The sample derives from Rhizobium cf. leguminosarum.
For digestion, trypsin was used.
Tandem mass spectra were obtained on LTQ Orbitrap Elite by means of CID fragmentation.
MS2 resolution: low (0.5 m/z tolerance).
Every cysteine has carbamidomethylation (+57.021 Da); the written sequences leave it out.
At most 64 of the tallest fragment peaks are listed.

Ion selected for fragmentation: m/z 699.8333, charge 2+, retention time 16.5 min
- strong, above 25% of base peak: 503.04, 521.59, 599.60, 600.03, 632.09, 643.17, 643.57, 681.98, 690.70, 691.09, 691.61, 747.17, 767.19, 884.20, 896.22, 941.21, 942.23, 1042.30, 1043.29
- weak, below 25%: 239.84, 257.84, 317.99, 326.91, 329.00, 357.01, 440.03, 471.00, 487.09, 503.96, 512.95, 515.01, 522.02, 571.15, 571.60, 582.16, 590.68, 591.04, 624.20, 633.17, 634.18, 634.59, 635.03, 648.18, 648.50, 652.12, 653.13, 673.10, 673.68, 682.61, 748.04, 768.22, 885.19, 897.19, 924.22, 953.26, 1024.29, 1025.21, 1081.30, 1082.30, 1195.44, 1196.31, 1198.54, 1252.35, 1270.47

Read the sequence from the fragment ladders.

From precursor m/z 699.8333 and charge 2+, the neutral mass comes to 1397.652 Da.

Series: y; read from: C-terminus; start: water plus a proton (19.018):
y(n) 317.99: +298.97 = perhaps L/I + W (order unknown)
y(n) 503.04: +185.05 = perhaps A + N, or G + K/Q (order unknown)
y(n) 632.09: +129.05 = E
y(n) 747.17: +115.08 = D
y(n) 884.20: +137.03 = H
y(n) 941.21: +57.01 = G
y(n) 1042.30: +101.09 = T
MH+ minus the last y ion: 356.36 = a stretch of undetermined residues

b-ion ladder, read starting at the N-terminus, from a single proton (1.007):
b(n) 257.84: +256.83 = perhaps A + W, or C(+57.02) + P, or E + K/Q, or R + T (order unknown)
b(n) 357.01: +99.17 = V
b(n) 515.01: +158.00 = perhaps A + S, or G + T (order unknown)
b(n) 652.12: +137.11 = H
b(n) 767.19: +115.07 = D
b(n) 896.22: +129.03 = E
b(n) 953.26: +57.04 = G
b(n) 1081.30: +128.04 = K/Q
b(n) 1195.44: +114.14 = N
b(n) 1252.35: +56.91 = G
MH+ minus water minus the last b ion: 128.30 = K/Q

That gives [gap 256.83]VTGHDEG(K/Q)NG(K/Q); these steps do not settle the rest.

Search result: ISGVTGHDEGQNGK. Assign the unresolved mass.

The gap of 256.83 is ISG, calculated 257.138.
Calculated mass 1397.654 Da; observed 1397.652 Da.

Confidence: 99%
Explained peaks: 257.84 -> b(3) | 317.99 -> y(3) | 329.00 -> a(4) | 357.01 -> b(4) | 440.03 -> b(5)-H2O | 471.00 -> y(9)++ | 487.09 -> a(6) | 503.04 -> y(5) | 503.96 -> y(5) iso1 | 515.01 -> b(6) | 521.59 -> y(10)++ | 571.15 -> y(11)++ | 599.60 -> y(12)++ | 624.20 -> a(7) | 632.09 -> y(6) | 633.17 -> y(6) iso1 | 634.18 -> b(7)-H2O | 643.17 -> y(13)++ | 652.12 -> b(7) | 653.13 -> b(7) iso1 | 691.09 -> prec-H2O++ | 747.17 -> y(7) | 748.04 -> y(7) iso1 | 767.19 -> b(8) | 768.22 -> b(8) iso1 | 884.20 -> y(8) | 885.19 -> y(8) iso1 | 896.22 -> b(9) | 897.19 -> b(9) iso1 | 924.22 -> y(9)-NH3 | 941.21 -> y(9) | 942.23 -> y(9) iso1 | 953.26 -> b(10) | 1024.29 -> y(10)-H2O | 1025.21 -> y(10)-NH3 | 1042.30 -> y(10) | 1043.29 -> y(10) iso1 | 1081.30 -> b(11) | 1082.30 -> b(11) iso1 | 1195.44 -> b(12) | 1196.31 -> b(12) iso1 | 1252.35 -> b(13)